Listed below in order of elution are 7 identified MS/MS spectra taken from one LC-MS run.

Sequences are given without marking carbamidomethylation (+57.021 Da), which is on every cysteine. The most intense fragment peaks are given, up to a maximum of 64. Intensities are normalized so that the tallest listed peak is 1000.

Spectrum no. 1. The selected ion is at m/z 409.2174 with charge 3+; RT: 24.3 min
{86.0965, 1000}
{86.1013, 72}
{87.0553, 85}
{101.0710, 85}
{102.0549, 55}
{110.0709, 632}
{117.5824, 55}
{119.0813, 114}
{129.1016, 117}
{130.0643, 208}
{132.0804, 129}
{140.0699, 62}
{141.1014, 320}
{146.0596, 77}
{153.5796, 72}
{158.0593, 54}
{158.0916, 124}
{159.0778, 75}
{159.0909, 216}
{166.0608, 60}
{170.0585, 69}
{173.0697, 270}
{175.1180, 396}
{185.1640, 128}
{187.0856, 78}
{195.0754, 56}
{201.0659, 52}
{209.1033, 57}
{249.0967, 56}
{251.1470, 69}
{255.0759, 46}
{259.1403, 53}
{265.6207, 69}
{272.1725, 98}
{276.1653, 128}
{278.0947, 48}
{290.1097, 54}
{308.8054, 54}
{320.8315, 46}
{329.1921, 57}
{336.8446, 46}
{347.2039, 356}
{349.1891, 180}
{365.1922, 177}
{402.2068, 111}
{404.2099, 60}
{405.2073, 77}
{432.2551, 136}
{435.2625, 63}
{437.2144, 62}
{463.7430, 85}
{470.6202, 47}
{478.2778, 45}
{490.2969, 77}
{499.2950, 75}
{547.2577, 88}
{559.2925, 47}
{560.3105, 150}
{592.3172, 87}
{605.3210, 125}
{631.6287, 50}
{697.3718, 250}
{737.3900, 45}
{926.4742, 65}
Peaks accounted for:
| m/z | ion |
|---|---|
| 175.12 | y1 |
| 432.26 | y4 |
| 560.31 | y5 |
| 697.37 | y6 |
| 349.19 | y6++ |
| 926.47 | y8 |
| 463.74 | y8++ |
| 158.09 | y1-NH3 |
| 404.21 | y7-H2O++ |
| 272.17 | a2 |
| 86.10 | Imm-L/I |
| 101.07 | Imm-Q |
| 110.07 | Imm-H |
| 159.09 | Imm-W |
Best hit: LWTQHQSGLR
Confidence: almost certain, 99%
Runners-up: none close
Elemental formula: C54H84N18O15
Intensity explained: 43%
Species: Nitrospira moscoviensis
Residues whose order the peaks leave open: L1-W2, T3-Q4, S7-L9

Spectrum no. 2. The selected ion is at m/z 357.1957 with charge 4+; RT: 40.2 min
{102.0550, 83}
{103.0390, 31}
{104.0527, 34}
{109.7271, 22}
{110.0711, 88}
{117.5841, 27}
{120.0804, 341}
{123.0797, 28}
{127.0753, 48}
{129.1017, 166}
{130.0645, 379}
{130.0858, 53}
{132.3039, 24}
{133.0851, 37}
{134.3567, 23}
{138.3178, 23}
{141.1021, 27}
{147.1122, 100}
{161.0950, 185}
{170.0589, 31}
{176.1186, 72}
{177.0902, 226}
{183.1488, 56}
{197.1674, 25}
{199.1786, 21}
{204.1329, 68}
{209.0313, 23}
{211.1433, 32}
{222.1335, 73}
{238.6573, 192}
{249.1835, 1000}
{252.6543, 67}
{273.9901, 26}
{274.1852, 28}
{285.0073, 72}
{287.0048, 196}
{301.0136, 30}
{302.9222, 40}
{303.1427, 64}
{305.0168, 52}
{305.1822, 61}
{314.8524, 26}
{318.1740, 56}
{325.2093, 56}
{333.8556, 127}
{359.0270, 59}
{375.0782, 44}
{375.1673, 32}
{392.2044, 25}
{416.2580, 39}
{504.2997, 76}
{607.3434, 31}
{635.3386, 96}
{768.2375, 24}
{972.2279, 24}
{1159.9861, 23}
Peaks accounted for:
| m/z | ion |
|---|---|
| 147.11 | y1 |
| 204.13 | y2 |
| 305.18 | y3 |
| 504.30 | b4 |
| 252.65 | b4++ |
| 635.34 | b5 |
| 318.17 | b5++ |
| 129.10 | y1-H2O |
| 130.09 | y1-NH3 |
| 607.34 | a5 |
| 102.06 | Imm-E |
| 104.05 | Imm-M |
| 110.07 | Imm-H |
| 120.08 | Imm-F |
Best hit: RHPIMFEPLTGK
Confidence: highly likely, 90%
Runners-up: none close
Elemental formula: C65H104N18O16S
Intensity explained: 27%
Species: Nitrospira moscoviensis
Residues whose order the peaks leave open: R1-I4, F6-L9

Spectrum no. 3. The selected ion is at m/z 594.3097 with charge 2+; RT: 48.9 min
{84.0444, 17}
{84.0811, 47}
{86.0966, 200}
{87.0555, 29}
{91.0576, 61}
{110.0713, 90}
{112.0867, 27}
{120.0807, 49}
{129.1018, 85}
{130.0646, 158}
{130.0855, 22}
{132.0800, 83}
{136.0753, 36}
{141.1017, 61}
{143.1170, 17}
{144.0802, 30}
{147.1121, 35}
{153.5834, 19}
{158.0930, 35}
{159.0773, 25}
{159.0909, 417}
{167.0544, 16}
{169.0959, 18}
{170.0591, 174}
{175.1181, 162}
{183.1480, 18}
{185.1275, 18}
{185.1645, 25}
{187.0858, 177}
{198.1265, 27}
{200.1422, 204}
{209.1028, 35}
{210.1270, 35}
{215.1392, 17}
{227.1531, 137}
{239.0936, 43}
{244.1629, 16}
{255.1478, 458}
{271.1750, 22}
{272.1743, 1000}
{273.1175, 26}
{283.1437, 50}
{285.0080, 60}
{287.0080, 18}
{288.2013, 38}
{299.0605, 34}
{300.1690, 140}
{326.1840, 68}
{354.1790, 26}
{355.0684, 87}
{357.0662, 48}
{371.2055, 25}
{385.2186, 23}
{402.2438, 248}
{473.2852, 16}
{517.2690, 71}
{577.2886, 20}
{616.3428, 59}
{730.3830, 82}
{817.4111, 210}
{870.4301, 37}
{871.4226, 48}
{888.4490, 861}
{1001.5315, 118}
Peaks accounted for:
| m/z | ion |
|---|---|
| 175.12 | y1 |
| 288.20 | y2 |
| 402.24 | y3 |
| 517.27 | y4 |
| 616.34 | y5 |
| 730.38 | y6 |
| 817.41 | y7 |
| 888.45 | y8 |
| 1001.53 | y9 |
| 300.17 | b2 |
| 371.21 | b3 |
| 158.09 | y1-NH3 |
| 271.18 | y2-NH3 |
| 385.22 | y3-NH3 |
| 870.43 | y8-H2O |
| 871.42 | y8-NH3 |
| 272.17 | a2 |
| 159.08 | internal AS |
| 185.13 | internal IA |
| 273.12 | internal ASN |
| 86.10 | Imm-L/I |
| 87.06 | Imm-N |
| 112.09 | Imm-R-NH3 |
| 159.09 | Imm-W |
Best hit: WIASNVDNLR
Confidence: almost certain, 99%
Runners-up: none close
Elemental formula: C52H82N16O16
Intensity explained: 60%
Species: Nitrospira moscoviensis
Residues whose order the peaks leave open: none

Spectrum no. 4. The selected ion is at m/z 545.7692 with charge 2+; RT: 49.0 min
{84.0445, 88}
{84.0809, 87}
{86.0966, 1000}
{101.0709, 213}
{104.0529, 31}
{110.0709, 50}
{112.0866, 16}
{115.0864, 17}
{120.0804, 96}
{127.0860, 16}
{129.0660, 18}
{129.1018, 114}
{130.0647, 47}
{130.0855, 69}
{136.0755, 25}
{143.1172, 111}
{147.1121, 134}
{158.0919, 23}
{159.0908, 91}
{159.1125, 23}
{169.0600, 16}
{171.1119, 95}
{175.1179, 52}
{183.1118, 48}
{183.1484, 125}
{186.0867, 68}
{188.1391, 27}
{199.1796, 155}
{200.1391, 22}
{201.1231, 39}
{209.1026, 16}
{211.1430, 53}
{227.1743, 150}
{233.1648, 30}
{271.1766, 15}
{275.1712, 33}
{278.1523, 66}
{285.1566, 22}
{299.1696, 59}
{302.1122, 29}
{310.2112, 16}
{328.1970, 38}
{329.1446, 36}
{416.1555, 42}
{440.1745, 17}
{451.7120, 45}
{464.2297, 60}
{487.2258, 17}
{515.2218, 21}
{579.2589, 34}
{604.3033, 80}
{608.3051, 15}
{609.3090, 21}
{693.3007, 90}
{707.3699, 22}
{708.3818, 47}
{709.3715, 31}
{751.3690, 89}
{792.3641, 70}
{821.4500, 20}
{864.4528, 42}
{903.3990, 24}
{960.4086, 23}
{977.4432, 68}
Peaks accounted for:
| m/z | ion |
|---|---|
| 147.11 | y1 |
| 278.15 | y2 |
| 464.23 | y3 |
| 579.26 | y4 |
| 693.30 | y5 |
| 792.36 | y6 |
| 977.44 | y8 |
| 171.11 | b2 |
| 299.17 | b3 |
| 129.10 | y1-H2O |
| 130.09 | y1-NH3 |
| 903.40 | y7-NH3 |
| 451.71 | y7-H2O++ |
| 960.41 | y8-NH3 |
| 143.12 | a2 |
| 271.18 | a3 |
| 158.09 | internal GQ-CO |
| 186.09 | internal GQ |
| 285.16 | internal GQV |
| 302.11 | internal DW |
| 329.14 | internal VND |
| 416.16 | internal NDW |
| 515.22 | internal VNDW |
| 84.04 | Imm-Q-NH3 |
| 84.08 | Imm-K-NH3 |
| 86.10 | Imm-L/I |
| 101.07 | Imm-Q |
| 104.05 | Imm-M |
| 159.09 | Imm-W |
Best hit: LGQVNDWMK
Confidence: almost certain, 99%
Runners-up: none close
Elemental formula: C48H75N13O14S
Intensity explained: 65%
Species: Nitrospira moscoviensis
Residues whose order the peaks leave open: none

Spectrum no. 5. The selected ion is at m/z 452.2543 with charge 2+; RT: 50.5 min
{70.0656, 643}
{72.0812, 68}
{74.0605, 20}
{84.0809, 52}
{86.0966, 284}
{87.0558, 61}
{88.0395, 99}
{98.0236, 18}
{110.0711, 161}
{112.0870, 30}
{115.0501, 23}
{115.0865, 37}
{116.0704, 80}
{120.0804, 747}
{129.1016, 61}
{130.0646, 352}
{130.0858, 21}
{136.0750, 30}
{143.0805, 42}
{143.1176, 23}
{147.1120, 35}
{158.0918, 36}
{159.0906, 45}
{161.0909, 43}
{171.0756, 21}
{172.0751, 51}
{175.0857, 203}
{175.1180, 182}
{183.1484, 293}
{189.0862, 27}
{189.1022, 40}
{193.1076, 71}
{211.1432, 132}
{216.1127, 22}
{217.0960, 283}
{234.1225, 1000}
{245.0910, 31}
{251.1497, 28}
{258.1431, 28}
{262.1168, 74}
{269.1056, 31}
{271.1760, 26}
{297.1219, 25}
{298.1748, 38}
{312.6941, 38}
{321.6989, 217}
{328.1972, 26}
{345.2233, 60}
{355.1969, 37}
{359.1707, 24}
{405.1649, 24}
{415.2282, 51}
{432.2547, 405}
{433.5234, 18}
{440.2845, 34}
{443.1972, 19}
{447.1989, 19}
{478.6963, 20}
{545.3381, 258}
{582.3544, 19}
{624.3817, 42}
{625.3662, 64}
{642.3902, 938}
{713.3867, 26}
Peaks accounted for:
| m/z | ion |
|---|---|
| 175.12 | y1 |
| 345.22 | y3 |
| 432.25 | y4 |
| 545.34 | y5 |
| 642.39 | y6 |
| 321.70 | y6++ |
| 262.12 | b2 |
| 359.17 | b3 |
| 158.09 | y1-NH3 |
| 271.18 | y2-NH3 |
| 328.20 | y3-NH3 |
| 415.23 | y4-NH3 |
| 624.38 | y6-H2O |
| 625.37 | y6-NH3 |
| 312.69 | y6-H2O++ |
| 245.09 | b2-NH3 |
| 87.06 | a1 |
| 234.12 | a2 |
| 183.15 | internal PL-CO |
| 211.14 | internal PL |
| 258.14 | internal LSG |
| 298.17 | internal PLS |
| 355.20 | internal PLSG |
| 70.07 | Imm-P |
| 86.10 | Imm-L/I |
| 112.09 | Imm-R-NH3 |
| 120.08 | Imm-F |
Best hit: NFPLSGLR
Confidence: almost certain, 99%
Runners-up: none close
Elemental formula: C41H66N12O11
Intensity explained: 72%
Species: Nitrospira moscoviensis
Residues whose order the peaks leave open: N1-F2, G6-L7

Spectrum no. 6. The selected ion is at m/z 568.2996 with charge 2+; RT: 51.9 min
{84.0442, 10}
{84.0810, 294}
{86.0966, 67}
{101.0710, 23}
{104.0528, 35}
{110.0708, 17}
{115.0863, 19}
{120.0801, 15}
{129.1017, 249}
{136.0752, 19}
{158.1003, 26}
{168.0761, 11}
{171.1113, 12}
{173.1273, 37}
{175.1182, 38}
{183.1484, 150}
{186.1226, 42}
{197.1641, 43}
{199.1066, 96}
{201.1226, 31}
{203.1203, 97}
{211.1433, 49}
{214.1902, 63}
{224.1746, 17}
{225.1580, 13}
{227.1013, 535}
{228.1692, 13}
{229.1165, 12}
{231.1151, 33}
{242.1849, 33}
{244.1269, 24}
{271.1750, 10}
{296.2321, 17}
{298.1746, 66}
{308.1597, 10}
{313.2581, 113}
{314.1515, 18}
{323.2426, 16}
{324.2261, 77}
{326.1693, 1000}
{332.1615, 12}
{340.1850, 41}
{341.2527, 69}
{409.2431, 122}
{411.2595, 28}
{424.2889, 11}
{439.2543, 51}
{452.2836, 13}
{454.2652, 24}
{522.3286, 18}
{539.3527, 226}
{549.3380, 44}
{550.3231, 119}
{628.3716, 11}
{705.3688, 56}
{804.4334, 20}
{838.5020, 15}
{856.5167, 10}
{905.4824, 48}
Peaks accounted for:
| m/z | ion |
|---|---|
| 175.12 | y1 |
| 705.37 | y6 |
| 804.43 | y7 |
| 905.48 | y8 |
| 231.12 | b2 |
| 332.16 | b3 |
| 314.15 | b3-H2O |
| 203.12 | a2 |
| 84.04 | Imm-Q-NH3 |
| 86.10 | Imm-L/I |
| 101.07 | Imm-Q |
| 104.05 | Imm-M |
Best hit: MVTVGQIMTR
Confidence: highly likely, 90%
Runners-up: none close
Elemental formula: C47H86N14O14S2
Intensity explained: 10%
Species: Nitrospira moscoviensis
Residues whose order the peaks leave open: M1-V2, G5-T9

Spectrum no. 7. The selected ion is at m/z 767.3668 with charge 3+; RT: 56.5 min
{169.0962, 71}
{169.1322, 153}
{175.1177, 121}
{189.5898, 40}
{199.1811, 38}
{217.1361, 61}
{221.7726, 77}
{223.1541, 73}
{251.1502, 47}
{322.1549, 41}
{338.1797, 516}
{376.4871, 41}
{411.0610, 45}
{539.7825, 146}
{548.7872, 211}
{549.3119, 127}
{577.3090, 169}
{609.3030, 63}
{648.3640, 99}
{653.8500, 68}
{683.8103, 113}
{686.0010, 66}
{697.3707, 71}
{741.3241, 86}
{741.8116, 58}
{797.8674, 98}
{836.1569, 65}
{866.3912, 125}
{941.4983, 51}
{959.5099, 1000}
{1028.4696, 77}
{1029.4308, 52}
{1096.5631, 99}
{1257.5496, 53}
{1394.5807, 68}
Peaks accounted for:
| m/z | ion |
|---|---|
| 175.12 | y1 |
| 338.18 | y2 |
| 609.30 | y4 |
| 683.81 | y12++ |
| 741.32 | y13++ |
| 797.87 | y14++ |
| 866.39 | y15++ |
| 1028.47 | y19++ |
| 217.14 | a2 |
Best hit: LMGPAVHIDVSGPCAADRDYR
Confidence: highly likely, 90%
Runners-up: none close
Elemental formula: C97H154N30O31S2
Intensity explained: 29%
Species: Nitrospira moscoviensis
Residues whose order the peaks leave open: L1-M2, G3-V6, V10-D17, R18-D19

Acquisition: Species sampled: Nitrospira moscoviensis. Conditions of this sample: run type: fraction series; strain: M-1; genome: NZ_CP011801.1; material: cells; medium: NOB mineral salts medium with nitrite; setting: membrane bioreactor, steady state; extract: soluble protein fraction, high pH reversed-phase fractionated; fraction: high pH fraction 6. The digesting enzyme was trypsin. Acquisition instrument: Q Exactive.